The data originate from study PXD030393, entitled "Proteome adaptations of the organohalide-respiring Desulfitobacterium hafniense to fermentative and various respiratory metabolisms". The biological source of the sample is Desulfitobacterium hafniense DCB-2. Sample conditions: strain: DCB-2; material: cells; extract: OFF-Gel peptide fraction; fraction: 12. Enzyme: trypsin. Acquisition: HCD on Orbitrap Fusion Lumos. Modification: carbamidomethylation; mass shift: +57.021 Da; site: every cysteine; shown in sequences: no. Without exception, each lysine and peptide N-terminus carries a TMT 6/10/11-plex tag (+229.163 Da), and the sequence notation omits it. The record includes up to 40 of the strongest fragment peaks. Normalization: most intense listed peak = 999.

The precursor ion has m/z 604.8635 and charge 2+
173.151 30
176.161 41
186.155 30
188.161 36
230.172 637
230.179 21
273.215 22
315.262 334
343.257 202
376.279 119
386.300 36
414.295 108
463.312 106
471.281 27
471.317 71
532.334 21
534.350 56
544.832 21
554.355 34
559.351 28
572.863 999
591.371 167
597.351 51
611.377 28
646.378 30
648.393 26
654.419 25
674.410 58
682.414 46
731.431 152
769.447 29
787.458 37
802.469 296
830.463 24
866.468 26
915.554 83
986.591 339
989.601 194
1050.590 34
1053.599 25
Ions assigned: 376.279 y1+ +K; 534.350 y3+ +SA; 591.371 y4+ +G; 866.468 y7+ +AGM[Oxidation]; 343.257 b1+ +L; 414.295 b2+ +A; 471.317 b3+ +G; 674.410 y5-CH4SO+; 731.431 y6-CH4SO+; 802.469 y7-CH4SO+; 554.355 b4-CH4SO+; 611.377 b5-CH4SO+; 769.447 b7-CH4SO+; 315.262 a1+; 386.300 a2+; 572.863 precursor-CH4SO++; 230.172 cleaved tag
Leading candidate: LAGM[Oxidation]GSAK
Est. probability: 0.98
Not ruled out: none
PTMs: oxidation on M4
Formula: C46[13C]8H95N11[15N]2O15S
Calculated monoisotopic mass: 1207.7000 Da
Share of listed intensity explained: 72%
Measured neutral mass: 1207.712 Da
Peptide ends: one end was not made by the enzyme
Residues whose order the peaks leave open: S6-A7